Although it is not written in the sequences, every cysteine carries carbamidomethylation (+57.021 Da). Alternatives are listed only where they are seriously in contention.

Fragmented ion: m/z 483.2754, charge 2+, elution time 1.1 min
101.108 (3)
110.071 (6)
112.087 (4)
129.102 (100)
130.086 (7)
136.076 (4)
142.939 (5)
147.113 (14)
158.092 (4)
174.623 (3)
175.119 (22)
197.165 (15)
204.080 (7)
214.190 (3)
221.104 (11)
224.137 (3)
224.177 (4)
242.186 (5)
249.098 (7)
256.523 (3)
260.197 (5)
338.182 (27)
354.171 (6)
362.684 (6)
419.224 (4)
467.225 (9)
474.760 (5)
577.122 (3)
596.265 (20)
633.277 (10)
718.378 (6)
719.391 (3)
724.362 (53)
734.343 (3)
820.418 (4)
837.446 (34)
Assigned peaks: 175.119 y1 +R, 338.182 y2 +Y, 467.225 y3 +E, 596.265 y4 +E, 724.362 y5 +K, 362.684 y5^2, 837.446 y6 +L, 419.224 y6^2, 242.186 b2 +KL, 158.092 y1-17, 354.171 y5-17^2, 820.418 y6-17, 224.177 b2-18, 101.108 a1, 214.190 a2, 474.760 precursor-17^2, 112.087 imm(R-17), 136.076 imm(Y)
ID: KLKEEYR (secure)
Molecular formula: C43H72N12O13 | Precursor mass error: +2.1 ppm | Intensity explained: 51% | Cleavages seen: 6 of 6 | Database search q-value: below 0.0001 | Organism: Chlamydomonas reinhardtii | Residues the ladder does not order: none

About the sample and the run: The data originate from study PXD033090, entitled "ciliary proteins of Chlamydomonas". Origin (species): Chlamydomonas reinhardtii. The sample: strain: 21gr (CC-1690, mt+); genotype: wild type; material: cilia. The digest was prepared with trypsin. Recorded with HCD fragmentation (instrument: Q Exactive HF).